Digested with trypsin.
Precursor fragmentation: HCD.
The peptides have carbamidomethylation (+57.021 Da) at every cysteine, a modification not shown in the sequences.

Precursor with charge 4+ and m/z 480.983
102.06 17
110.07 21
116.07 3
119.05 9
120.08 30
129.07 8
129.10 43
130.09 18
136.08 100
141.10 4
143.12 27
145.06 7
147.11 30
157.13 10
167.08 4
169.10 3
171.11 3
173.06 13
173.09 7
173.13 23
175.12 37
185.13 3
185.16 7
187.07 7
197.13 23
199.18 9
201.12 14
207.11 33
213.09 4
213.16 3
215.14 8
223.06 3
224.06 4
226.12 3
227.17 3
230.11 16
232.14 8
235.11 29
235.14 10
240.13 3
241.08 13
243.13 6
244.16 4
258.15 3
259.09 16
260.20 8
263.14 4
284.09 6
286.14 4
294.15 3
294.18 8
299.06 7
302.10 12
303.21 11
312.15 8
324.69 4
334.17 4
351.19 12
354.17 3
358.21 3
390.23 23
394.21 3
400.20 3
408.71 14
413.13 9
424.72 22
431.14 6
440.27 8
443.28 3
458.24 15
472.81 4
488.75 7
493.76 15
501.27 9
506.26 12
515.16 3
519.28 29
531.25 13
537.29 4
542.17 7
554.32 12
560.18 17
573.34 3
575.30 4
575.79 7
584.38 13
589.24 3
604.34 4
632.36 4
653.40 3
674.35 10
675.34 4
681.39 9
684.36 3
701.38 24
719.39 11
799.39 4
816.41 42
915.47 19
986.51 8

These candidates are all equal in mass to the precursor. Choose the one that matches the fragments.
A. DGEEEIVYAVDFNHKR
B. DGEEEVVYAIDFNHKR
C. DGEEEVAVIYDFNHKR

DGEEEIVYAVDFNHKR, choice A.

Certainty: 99%
Peaks accounted for:
m/z 175.12: y(1)
m/z 303.21: y(2)
m/z 440.27: y(3)
m/z 554.32: y(4)
m/z 701.38: y(5)
m/z 351.19: y(5)(2+)
m/z 816.41: y(6)
m/z 408.71: y(6)(2+)
m/z 915.47: y(7)
m/z 458.24: y(7)(2+)
m/z 986.51: y(8)
m/z 493.76: y(8)(2+)
m/z 575.30: y(9)(2+)
m/z 173.06: b(2)
m/z 302.10: b(3)
m/z 431.14: b(4)
m/z 560.18: b(5)
m/z 537.29: y(4)-NH3
m/z 684.36: y(5)-NH3
m/z 799.39: y(6)-NH3
m/z 400.20: y(6)-NH3(2+)
m/z 284.09: b(3)-H2O
m/z 413.13: b(4)-H2O
m/z 542.17: b(5)-H2O
m/z 145.06: a(2)
m/z 143.12: internal-AV-CO
m/z 171.11: internal-AV
m/z 185.16: internal-IV-CO
m/z 187.07: internal-GE
m/z 207.11: internal-YA-CO
m/z 213.16: internal-IV
m/z 215.14: internal-EI-CO
m/z 235.11: internal-YA
m/z 235.14: internal-VY-CO
m/z 241.08: internal-EE-H2O
m/z 243.13: internal-EI
m/z 259.09: internal-EE
m/z 263.14: internal-VY
m/z 286.14: internal-AVD
m/z 334.17: internal-VYA
m/z 102.06: imm E
m/z 110.07: imm H
m/z 120.08: imm F
m/z 136.08: imm Y